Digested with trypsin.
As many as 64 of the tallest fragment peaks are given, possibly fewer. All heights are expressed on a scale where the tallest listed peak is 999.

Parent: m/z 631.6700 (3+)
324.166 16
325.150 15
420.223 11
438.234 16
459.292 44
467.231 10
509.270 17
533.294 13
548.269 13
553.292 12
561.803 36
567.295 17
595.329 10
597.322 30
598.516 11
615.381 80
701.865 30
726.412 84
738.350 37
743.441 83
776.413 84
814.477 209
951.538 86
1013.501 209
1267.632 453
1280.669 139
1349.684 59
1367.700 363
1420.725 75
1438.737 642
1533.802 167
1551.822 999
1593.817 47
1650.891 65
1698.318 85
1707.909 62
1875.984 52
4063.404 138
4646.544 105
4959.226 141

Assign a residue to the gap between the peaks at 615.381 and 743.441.
Observed 128.060, residue mass 128.059, matched to glutamine (Q).

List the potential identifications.
ANGVIASSAGNHAQGVALGAK
Posterior probability: 99%

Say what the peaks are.
y17 at 1551.822 | y16 at 1438.737 | y15 at 1367.700 | y9 at 814.477 | y17-H2O at 1533.802 | y14 at 1280.669 | y10 at 951.538 | y8-NH3 at 726.412 | y17++ at 776.413 | y8 at 743.441 | y7 at 615.381 | y16-H2O at 1420.725 | y18 at 1650.891 | y19 at 1707.909 | y15-H2O at 1349.684 | y5 at 459.292 | y12++ at 561.803 | y13++ at 597.322 | b6-NH3 at 509.270 | b4-H2O at 324.166 | b5-NH3 at 438.234 | b4-NH3 at 325.150 | y11++ at 533.294 | y12-NH3++ at 553.292

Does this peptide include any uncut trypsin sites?
None were missed.

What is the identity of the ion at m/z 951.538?
It is y10 at m/z 951.538: the last 10 residues (HAQGVALGAK), charge 1+.

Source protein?
L-threonine dehydratase catabolic TdcB (tdcB, Q182J9), residues 70 to 90.

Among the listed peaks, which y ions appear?
y5, y7, y8, y9, y10, y11, y12, y13, y14, y15, y16, y17, y18 and y19.